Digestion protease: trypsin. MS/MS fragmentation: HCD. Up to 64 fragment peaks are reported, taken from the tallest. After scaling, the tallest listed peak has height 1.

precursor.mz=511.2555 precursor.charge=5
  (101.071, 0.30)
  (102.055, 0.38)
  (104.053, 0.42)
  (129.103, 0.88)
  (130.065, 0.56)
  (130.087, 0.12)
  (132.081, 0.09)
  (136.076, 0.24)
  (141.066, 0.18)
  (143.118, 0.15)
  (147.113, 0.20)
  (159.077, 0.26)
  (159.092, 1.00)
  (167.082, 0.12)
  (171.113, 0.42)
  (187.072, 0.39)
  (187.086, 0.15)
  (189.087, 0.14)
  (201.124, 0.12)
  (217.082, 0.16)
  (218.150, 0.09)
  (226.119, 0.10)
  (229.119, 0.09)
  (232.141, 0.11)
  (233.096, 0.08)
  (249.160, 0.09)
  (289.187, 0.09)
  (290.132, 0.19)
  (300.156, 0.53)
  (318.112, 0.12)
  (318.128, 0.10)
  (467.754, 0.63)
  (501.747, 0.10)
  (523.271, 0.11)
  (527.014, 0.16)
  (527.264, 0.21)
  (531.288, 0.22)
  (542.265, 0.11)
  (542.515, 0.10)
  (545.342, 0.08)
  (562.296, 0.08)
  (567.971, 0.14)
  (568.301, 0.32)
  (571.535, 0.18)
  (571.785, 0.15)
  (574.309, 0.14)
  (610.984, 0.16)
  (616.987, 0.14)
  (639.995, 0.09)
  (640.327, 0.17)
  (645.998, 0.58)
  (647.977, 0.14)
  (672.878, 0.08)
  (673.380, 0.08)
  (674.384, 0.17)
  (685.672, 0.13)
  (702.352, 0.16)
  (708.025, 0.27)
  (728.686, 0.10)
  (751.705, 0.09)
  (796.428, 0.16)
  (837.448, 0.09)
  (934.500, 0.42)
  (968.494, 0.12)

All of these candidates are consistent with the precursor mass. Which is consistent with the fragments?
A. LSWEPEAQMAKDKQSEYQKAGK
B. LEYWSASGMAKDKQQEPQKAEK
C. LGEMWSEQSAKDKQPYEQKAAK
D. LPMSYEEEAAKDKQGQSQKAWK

Select C (LGEMWSEQSAKDKQPYEQKAAK).

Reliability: very strong, 99%
Fragment matches: 101.071 imm Q, 102.055 imm E, 104.053 imm M, 129.103 y1-18, 130.087 y1-17, 136.076 imm Y, 141.066 SA-18 internal, 143.118 a2, 147.113 y1, 159.077 SA internal, 159.092 imm W, 171.113 b2, 187.072 GE internal, 189.087 SE-28 internal, 201.124 y2-17, 217.082 SE internal, 218.150 y2, 226.119 QP internal, 289.187 y3, 290.132 MW-28 internal, 300.156 b3, 318.112 GEM internal, 318.128 MW internal, 467.754 y8^2, 523.271 y9-17^2, 531.288 y14^3, 545.342 y5, 616.987 y16^3, 645.998 y17^3, 674.384 y6, 708.025 y18^3, 751.705 y19^3, 796.428 y14^2, 837.448 y7, 934.500 y8, 968.494 y17^2